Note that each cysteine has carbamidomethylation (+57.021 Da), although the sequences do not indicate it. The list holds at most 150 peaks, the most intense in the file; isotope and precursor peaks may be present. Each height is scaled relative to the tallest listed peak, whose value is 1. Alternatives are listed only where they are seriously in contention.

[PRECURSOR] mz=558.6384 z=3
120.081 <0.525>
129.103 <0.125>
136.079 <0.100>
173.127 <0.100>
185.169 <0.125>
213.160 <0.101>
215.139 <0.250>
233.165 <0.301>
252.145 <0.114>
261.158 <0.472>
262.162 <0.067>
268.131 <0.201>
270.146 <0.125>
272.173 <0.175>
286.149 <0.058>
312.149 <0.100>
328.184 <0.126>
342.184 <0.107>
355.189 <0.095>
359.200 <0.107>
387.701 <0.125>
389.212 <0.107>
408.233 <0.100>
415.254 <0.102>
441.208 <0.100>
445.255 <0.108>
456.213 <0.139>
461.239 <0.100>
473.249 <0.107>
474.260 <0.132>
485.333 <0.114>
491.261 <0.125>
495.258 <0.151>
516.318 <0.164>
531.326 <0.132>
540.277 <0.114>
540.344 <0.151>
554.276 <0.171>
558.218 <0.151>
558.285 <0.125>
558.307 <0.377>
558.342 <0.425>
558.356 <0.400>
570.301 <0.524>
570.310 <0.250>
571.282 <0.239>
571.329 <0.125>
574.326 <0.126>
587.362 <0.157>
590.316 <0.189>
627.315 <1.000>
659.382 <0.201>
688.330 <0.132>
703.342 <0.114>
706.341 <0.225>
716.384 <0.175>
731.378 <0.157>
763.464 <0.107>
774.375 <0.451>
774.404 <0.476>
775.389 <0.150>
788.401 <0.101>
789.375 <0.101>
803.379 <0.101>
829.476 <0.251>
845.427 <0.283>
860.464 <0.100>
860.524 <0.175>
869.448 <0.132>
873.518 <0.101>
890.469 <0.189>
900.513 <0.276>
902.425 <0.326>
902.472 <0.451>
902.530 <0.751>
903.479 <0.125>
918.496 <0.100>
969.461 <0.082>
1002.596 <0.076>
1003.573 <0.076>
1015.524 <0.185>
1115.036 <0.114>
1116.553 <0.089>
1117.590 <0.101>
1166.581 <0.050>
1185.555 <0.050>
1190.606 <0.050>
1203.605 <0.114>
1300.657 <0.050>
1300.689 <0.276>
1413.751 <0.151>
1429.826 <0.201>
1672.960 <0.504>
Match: LFIPSTIGAFGPNSPR (confident)
Modifications: none; Chemical formula: C78H120N20O21; Theoretical neutral mass: 1672.8937 Da; Precursor error: -0.2 ppm; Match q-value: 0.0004; Stretches of unproven order: L1-F2, S5-T6, I7-G8, P15-R16
Ions assigned:
ion	m/z
y2	272.173
y3	359.200
y4	473.249
y5	570.301
y6	627.315
y7	774.404
y7^2	387.701
y8	845.427
y10	1015.524
y12	1203.605
y13	1300.657
y14	1413.751
b2	261.158
b6	659.382
b8	829.476
b9	900.513
y4-NH3	456.213
a2	233.165
Imm-F	120.081
b2 isotope	262.162

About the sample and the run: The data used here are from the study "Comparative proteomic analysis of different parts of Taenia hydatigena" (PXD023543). Taxon: Taenia hydatigena. Proteins were subjected to digestion with trypsin. The instrument used was TripleTOF 5600.